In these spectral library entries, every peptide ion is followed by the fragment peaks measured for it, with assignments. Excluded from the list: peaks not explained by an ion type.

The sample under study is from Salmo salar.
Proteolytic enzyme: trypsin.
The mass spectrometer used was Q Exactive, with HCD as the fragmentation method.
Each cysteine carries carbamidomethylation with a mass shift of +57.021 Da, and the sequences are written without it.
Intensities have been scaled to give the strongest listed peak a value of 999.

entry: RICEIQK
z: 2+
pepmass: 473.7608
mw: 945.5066
mz: [101.071,102.055,129.102,130.086,147.113,257.160,258.145,270.192,275.172,290.082,430.225,465.247,531.268,542.242,559.266,644.354,672.350,772.409,800.404]
ab: [300,133,796,404,435,182,423,82,62,63,162,328,199,59,999,217,617,153,311]
annotation: ["immonium Q","immonium E","y1-H2O","y1-NH3","y1","y2-H2O","y2-NH3","b2","y2","int CE","b3","precursor-NH3^2","a4","b4-NH3","b4","a5","b5","y6-H2O","b6"]
Confidence: confident

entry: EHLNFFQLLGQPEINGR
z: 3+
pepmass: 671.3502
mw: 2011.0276
mz: [101.072,102.055,110.072,120.081,143.118,158.092,171.113,175.118,186.088,199.108,209.093,227.103,232.141,249.097,267.109,276.135,299.172,329.153,343.186,346.185,380.191,394.689,398.211,450.205,458.719,459.270,476.224,494.237,588.310,623.292,641.303,668.338,685.362,788.378,808.411,813.420,853.411,870.442,898.416,916.431,983.520,1029.521]
ab: [179,101,96,613,37,32,39,90,96,76,32,128,38,49,95,43,73,40,400,83,62,37,58,66,74,174,47,51,100,92,253,77,999,181,45,73,107,584,54,305,107,175]
annotation: ["immonium Q","a1","immonium H","immonium F","int LG-CO","y1-NH3","int LG","y1","int GQ","int PE-CO","int PE-H2O","int PE","y2","b2-H2O","b2","int FQ","int LGQ","y3-NH3","y6^2","y3","b3","b6^2","y7-H2O^2","b7-NH3^2","b7^2","y4","b4-H2O","b4","y5","b5-H2O","b5","y6-NH3","y6","b6","y14-NH3^2","y7","y8-NH3","y8","b7-H2O","b7","y9","b8"]
Confidence: confident

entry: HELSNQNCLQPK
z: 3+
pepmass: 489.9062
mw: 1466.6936
mz: [101.072,101.108,110.072,129.103,130.087,133.043,147.113,225.110,226.155,239.115,244.166,249.099,267.110,275.081,282.132,291.141,354.212,355.198,362.183,372.225,380.194,388.165,402.181,449.216,467.224,485.308,581.267,645.339,759.379]
ab: [252,54,383,331,99,116,288,96,208,57,999,104,530,117,72,77,114,249,294,96,285,65,61,255,136,153,151,218,122]
annotation: ["immonium Q","immonium K","immonium H","y1-H2O","y1-NH3","immonium C(cam)","y1","b4-H2O^2","y2-H2O","a2","y2","b2-H2O","b2","int NC","b5-H2O^2","b5^2","y3-H2O","y3-NH3","b3-H2O","y3","b3","int NCL","int CLQ","b4-H2O","b4","y4","b5","y5","y6"]
Confidence: confident